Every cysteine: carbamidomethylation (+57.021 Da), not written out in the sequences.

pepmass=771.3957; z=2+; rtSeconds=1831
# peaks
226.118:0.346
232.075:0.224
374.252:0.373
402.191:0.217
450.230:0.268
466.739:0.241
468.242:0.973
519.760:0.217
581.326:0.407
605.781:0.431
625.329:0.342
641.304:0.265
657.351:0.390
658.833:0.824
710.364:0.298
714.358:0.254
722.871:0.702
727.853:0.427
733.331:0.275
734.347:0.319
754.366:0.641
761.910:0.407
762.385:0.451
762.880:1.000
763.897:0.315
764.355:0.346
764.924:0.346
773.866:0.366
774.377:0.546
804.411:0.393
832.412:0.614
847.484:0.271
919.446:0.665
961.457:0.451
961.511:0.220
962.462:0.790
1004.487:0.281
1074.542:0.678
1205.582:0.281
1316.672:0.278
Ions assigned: y3 +KAR (374.252) | y7 (832.412) | y8 +E (961.457) | y9 +L (1074.542) | y11 +LE (1316.672) | y11^2 (658.833) | y12^2 +Q (722.871) | b2 +PQ (226.118) | b4 +LE (468.242) | b5 +L (581.326) | b6 +E (710.364) | y12-NH3^2 (714.358) | b4-H2O (450.230) | precursor-H2O^2 (762.385) | precursor-NH3^2 (762.880)
Ranked matches: {"PQLELEVDEDKAR": "99%"}
Mods: none; Mass error: +2.3 ppm; Share of listed intensity explained: 46%; Bonds covered: 6 of 12; Termini: one end was not made by the enzyme

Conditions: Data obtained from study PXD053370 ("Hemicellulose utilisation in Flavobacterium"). Sample species: Flavobacterium sp. F52. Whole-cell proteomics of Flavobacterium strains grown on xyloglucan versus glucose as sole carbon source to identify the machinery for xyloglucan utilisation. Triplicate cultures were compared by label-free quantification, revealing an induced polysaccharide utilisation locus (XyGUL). The sample: strain: DSM2064 (UW101); material: whole cells; medium: minimal A medium with xyloglucan. The enzyme used for digestion was trypsin. Instrument = Orbitrap Fusion.